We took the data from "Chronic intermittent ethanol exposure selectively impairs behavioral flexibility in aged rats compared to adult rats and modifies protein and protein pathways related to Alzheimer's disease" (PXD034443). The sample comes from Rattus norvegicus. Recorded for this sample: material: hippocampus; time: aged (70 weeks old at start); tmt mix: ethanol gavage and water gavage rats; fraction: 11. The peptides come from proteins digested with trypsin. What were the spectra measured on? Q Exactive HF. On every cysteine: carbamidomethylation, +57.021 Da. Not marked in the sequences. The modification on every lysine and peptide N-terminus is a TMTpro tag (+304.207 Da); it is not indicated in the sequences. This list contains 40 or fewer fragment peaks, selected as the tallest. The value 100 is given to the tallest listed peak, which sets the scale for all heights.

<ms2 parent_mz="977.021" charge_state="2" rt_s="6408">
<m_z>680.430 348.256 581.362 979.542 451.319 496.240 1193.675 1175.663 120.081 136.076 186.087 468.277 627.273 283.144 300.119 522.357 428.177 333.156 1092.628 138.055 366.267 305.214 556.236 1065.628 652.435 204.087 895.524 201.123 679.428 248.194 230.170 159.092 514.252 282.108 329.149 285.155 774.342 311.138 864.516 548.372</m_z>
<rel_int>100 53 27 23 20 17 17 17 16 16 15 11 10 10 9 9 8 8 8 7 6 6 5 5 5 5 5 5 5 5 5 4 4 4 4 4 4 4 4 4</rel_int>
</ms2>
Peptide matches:
#1 YLVPSDLTVGQFYF	near certain
Calculated monoisotopic mass: 1952.0256 Da | Share of listed intensity explained: 62% | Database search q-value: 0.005
Assigned peaks: 120.081 is immonium F, 136.076 is immonium Y, 186.087 is int. GQ, 201.123 is int. TV, 282.108 is int. PSD-H2O, 285.155 is int. VGQ, 300.119 is int. PSD, 305.214 is cleaved tag, 311.138 is y2-H2O, 329.149 is y2, 333.156 is int. GQF, 468.277 is b1, 514.252 is int. PSDLT, 581.362 is b2, 652.435 is a3, 680.430 is b3, 864.516 is b5, 979.542 is b6, 1092.628 is b7, 1175.663 is b8-H2O, 1193.675 is b8